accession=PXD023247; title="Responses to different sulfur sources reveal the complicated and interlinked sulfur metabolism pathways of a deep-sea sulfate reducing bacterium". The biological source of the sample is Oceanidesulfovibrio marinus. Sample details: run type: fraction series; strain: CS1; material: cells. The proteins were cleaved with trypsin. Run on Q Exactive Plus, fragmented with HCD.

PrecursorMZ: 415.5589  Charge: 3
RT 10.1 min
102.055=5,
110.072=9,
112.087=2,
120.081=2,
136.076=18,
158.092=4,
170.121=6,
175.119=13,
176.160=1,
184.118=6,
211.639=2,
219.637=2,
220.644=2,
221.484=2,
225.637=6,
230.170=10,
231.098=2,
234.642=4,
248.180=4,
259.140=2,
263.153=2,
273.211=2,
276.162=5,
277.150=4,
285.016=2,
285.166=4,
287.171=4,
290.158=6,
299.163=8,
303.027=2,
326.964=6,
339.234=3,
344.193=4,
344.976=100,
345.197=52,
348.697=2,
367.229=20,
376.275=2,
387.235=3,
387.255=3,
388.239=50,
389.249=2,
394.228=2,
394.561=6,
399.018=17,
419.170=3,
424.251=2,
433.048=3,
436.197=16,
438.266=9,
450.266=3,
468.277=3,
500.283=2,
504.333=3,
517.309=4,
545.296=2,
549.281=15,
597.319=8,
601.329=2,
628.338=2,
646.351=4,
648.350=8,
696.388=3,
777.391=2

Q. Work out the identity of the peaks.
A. 102.055 (immonium E); 110.072 (immonium H); 112.087 (immonium R-NH3); 158.092 (y1-NH3+); 175.119 (y1+); 184.118 (b1++); 225.637 (b2-H2O++); 230.170 (tag ion); 234.642 (b2++); 259.140 (y2-NH3+); 290.158 (b3-H2O++); 299.163 (b3++); 339.234 (a1+); 348.697 (b4++); 367.229 (b1+); 419.170 (y3-NH3+); 436.197 (y3+); 450.266 (b2-H2O+); 468.277 (b2+); 549.281 (y4+); 597.319 (b3+); 648.350 (y5+); 696.388 (b4+); 777.391 (y6+)

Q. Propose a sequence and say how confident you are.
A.
* [+229.1629]-HTEVIC[+57.0215]TR: 99%

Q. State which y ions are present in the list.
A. y1, y3, y4, y5 and y6.